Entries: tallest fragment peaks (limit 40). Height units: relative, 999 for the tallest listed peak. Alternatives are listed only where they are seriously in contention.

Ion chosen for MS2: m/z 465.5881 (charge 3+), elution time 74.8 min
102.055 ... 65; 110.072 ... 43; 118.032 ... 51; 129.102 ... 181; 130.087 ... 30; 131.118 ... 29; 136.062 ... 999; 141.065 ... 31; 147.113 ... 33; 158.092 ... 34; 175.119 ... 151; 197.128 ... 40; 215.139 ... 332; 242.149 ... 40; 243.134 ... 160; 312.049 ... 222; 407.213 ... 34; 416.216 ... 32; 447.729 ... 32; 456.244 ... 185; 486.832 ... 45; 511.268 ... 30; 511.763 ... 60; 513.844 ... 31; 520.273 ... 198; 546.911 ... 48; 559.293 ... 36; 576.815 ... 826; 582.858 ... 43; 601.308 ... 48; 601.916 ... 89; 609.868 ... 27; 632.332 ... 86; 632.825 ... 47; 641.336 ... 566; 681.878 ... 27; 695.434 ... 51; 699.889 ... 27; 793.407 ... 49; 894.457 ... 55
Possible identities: {"LELQGPRGSPNAR": "almost certain"}
Mods: none | Chemical formula: C58H99N21O19 | Theoretical neutral mass: 1393.7426 Da | Intensity explained: 57% | Species: Homo sapiens | Measured neutral mass: 1393.742 Da | Order taken from the database: G5-R7, G8-A12
What each peak is:
- 576.815: y11^2
- 641.336: y12^2
- 215.139: a2
- 520.273: y10^2
- 456.244: y9^2
- 243.134: b2
- 175.119: y1
- 632.332: y12-H2O^2
- 102.055: E immonium
- 511.763: y10-NH3^2
- 894.457: y9-NH3
- 601.308: y6
- 632.825: y12-NH3^2
- 242.149: LQ internal
- 158.092: y1-NH3
- 447.729: y9-NH3^2
- 511.268: y10-H2O^2

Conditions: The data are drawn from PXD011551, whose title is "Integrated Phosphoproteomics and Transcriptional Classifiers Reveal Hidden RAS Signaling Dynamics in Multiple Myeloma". Source species: Homo sapiens. Conditions of this sample: health: multiple myeloma; strain: AMO-1; extract: phosphopeptide enrichment (Fe3+-IMAC). Digestion enzyme: trypsin. The instrument in this experiment was Q Exactive Plus; ions were fragmented by HCD.